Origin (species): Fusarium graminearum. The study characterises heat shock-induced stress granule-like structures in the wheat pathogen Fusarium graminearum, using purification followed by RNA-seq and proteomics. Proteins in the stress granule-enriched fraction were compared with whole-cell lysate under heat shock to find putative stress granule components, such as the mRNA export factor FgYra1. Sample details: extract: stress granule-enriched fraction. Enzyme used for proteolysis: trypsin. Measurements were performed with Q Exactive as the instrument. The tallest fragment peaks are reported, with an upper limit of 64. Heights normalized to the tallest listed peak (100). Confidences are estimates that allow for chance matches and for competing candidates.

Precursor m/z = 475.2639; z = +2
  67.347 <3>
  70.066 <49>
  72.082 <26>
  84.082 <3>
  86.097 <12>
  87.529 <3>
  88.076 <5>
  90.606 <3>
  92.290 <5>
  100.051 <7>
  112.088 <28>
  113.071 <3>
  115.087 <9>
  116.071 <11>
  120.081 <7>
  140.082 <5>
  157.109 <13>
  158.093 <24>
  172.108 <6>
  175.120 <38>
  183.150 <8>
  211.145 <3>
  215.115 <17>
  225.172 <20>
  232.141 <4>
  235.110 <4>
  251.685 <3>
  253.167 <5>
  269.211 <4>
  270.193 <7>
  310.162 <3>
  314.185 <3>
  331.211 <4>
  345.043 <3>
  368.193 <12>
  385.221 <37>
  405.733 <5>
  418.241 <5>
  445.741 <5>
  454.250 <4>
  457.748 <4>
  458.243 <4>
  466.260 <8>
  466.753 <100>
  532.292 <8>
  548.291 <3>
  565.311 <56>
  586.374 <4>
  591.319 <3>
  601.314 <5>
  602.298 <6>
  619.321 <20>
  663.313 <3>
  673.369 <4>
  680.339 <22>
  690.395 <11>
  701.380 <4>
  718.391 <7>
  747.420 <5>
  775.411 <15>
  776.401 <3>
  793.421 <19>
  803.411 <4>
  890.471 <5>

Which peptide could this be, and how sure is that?
RLDFSVGR (very high, 99%)

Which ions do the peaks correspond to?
{"imm. V": 72.082, "imm. L/I": 86.097, "imm. R-NH3": 112.088, "imm. F": 120.081, "y1-H2O": 157.109, "y1-NH3": 158.093, "y1": 175.120, "y2-NH3": 215.115, "y2": 232.141, "internal-FS": 235.110, "b2-NH3": 253.167, "b2": 270.193, "b5++": 310.162, "y3-NH3": 314.185, "y3": 331.211, "b3-NH3": 368.193, "b3": 385.221, "y4": 418.241, "precursor-H2O++": 466.260, "precursor-NH3++": 466.753, "b4": 532.292, "y5": 565.311, "b5-H2O": 601.314, "b5-NH3": 602.298, "b5": 619.321, "y6-NH3": 663.313, "y6": 680.339, "a6": 690.395, "b6": 718.391, "a7": 747.420, "b7": 775.411, "y7-NH3": 776.401, "y7": 793.421}

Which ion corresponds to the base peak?
m/z 466.753 is assigned as precursor-NH3++, that is, the whole peptide after loss of ammonia.

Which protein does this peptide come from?
3'(2'),5'-bisphosphate nucleotidase (FUG_LOCUS187954, A0A2H3FHT7, Gibberella zeae), residues 318 to 325.

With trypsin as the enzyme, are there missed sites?
Count: 1. Location: after R1.